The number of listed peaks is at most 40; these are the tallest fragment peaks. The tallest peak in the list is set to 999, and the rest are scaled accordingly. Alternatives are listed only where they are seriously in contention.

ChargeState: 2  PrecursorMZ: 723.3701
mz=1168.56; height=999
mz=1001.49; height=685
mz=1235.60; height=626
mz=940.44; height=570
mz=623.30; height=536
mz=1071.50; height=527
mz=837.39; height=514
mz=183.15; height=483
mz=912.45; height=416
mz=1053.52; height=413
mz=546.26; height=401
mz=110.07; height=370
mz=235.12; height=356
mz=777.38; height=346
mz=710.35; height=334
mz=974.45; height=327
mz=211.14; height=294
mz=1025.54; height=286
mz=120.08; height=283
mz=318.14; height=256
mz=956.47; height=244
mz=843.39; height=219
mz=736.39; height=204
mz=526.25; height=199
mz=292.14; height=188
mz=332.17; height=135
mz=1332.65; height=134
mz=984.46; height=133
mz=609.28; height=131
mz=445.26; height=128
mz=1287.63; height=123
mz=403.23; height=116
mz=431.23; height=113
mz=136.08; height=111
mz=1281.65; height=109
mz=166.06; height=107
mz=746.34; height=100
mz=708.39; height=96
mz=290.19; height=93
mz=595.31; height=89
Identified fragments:
710.35: y(6)
1001.49: y(9) +PGH
1235.60: y(11) +PH
1332.65: y(12) +P
211.14: b(2) +LP
445.26: b(4) +PH
736.39: b(7) +PGH
1053.52: b(10) +PGY
984.46: y(9)-NH3
290.19: b(3)-H2O
183.15: a(2)
708.39: a(7)
1025.54: a(10)
292.14: int HPG
318.14: int PGY
332.17: int PPH
431.23: int PGYI
526.25: int PHPGH
609.28: int PGHPGY
623.30: int PPHPGH
110.07: Imm-H
120.08: Imm-F
136.08: Imm-Y
Peptide matches:
1) LPPHPGHPGYINF (90%)
Modifications: none
Elemental formula: C70H96N18O16
Theoretical neutral mass: 1444.7252 Da
Bonds covered: 5 of 12
Measured neutral mass: 1444.726 Da
Residues whose order the peaks leave open: P3-H4, P5-H7, P8-Y10, I11-F13

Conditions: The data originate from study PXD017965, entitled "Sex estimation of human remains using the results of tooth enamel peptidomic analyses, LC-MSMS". Biological source: Homo sapiens. Conditions of this sample: material: tooth enamel (archaeological remains). No protease digestion was performed before the peptides were measured. Mass spectrometer used: Q Exactive.